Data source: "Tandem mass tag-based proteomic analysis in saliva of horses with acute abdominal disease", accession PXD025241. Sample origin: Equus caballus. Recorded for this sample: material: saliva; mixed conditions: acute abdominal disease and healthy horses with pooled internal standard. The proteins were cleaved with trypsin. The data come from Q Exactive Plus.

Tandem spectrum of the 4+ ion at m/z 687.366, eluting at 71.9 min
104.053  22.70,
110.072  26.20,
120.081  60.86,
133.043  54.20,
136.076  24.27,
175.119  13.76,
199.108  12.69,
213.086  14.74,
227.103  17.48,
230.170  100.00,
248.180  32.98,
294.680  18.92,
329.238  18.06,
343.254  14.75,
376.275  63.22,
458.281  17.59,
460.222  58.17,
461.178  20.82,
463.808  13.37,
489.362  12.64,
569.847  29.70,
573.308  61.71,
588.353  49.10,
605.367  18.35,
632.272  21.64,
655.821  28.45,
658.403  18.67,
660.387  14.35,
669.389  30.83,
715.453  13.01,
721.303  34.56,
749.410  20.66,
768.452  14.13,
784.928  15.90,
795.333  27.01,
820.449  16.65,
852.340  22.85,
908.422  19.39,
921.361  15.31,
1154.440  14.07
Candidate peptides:
1. [+229.1629]-LK[+229.1629]PEPDAQC[+57.0215]AAFQEDPDK[+229.1629]	secure
Modifications: a TMT 6/10/11-plex tag on the N-terminus, a TMT 6/10/11-plex tag on K2, carbamidomethylation on C9 and a TMT 6/10/11-plex tag on K18 | Chemical formula: C112[13C]12H195N26[15N]3O38S | Calculated mass: 2745.4252 Da | Explained intensity: 47% | Measured neutral mass: 2745.435 Da
Fragment annotation: 120.081 imm. F, 133.043 imm. C(cam), 230.170 tag ion, 294.680 y3(2+), 343.254 b1, 376.275 y1, 463.808 b4(2+), 569.847 b6(2+), 588.353 y3, 605.367 b7(2+), 660.387 b8-H2O(2+), 669.389 b8(2+), 749.410 b9(2+), 784.928 b10(2+), 820.449 b11(2+)